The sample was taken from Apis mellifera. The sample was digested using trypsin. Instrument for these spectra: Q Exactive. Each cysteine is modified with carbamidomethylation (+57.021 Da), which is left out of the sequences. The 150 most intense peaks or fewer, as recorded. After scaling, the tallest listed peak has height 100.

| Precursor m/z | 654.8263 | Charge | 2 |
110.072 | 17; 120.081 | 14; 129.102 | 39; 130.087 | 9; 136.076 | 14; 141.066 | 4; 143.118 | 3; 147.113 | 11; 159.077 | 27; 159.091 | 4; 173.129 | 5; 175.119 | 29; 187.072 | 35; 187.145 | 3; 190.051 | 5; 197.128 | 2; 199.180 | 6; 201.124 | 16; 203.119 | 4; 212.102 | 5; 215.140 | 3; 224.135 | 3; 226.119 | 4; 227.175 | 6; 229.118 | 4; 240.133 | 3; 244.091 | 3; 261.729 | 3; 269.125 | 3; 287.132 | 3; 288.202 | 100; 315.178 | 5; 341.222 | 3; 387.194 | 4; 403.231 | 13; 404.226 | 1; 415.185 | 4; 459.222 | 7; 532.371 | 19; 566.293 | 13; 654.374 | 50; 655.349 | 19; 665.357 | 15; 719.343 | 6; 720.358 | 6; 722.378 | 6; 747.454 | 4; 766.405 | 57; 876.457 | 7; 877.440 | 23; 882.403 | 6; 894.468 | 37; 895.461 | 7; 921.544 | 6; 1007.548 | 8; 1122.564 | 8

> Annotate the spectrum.
175.119 y1 +R; 288.202 y2 +I; 403.231 y3 +D; 566.293 y4 +Y; 665.357 y5 +V; 766.405 y6 +T; 894.468 y7 +Q; 1007.548 y8 +L; 1122.564 y9 +D; 187.072 b2 +DA; 415.185 b4 +DL; 876.457 y7-H2O; 877.440 y7-NH3; 159.077 a2; 173.129 TV-CO internal; 201.124 TV internal; 229.118 DL internal; 136.076 Y immonium

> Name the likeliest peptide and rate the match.
* DADLQTVYDIR - confident, 99%

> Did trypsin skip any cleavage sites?
Count: 0.

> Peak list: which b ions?
b2 and b4.